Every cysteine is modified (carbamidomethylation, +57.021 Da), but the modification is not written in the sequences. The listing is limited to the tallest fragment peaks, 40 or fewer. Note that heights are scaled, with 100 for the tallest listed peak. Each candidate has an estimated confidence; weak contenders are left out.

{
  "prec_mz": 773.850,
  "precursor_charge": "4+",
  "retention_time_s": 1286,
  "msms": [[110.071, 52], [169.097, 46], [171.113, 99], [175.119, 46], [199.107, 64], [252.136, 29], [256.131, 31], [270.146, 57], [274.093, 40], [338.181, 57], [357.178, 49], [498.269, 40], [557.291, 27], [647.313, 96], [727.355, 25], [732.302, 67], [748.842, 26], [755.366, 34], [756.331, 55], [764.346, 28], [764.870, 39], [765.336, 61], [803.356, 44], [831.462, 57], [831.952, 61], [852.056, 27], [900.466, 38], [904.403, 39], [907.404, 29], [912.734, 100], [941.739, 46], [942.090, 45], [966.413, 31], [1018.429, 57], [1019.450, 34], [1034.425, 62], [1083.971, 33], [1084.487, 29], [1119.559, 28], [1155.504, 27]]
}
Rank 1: TPASPSSAVQVHEVCVCQHNTAGPNCER 0.90
Modifications: only the fixed ones
Formula: C124H198N42O45S3
Intensity explained: 51%
Backbone bonds with an ion: 11 of 27
Protein match: Laminin subunit beta 3 (LAMB3, F1MMK1)
Species: Bos taurus
Neutral mass: 3091.371 Da
Order not shown by the fragments: T1-P2, P5-Q10, H12-Q18, G23-E27
What each peak is: 175.119 (y1) | 732.302 (y6) | 803.356 (y7) | 904.403 (y8) | 1018.429 (y9) | 1155.504 (y10) | 1034.425 (y17++) | 1083.971 (y18++) | 912.734 (y24+++) | 941.739 (y25+++) | 199.107 (b2) | 270.146 (b3) | 357.178 (b4) | 252.136 (b3-H2O) | 171.113 (a2) | 169.097 (internal PA) | 256.131 (internal PAS) | 110.071 (immonium H)

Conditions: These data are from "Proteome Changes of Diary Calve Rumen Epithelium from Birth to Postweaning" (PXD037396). Taxon: Bos taurus. Proteins were proteolysed with trypsin. Which instrument and fragmentation? Q Exactive HF and HCD.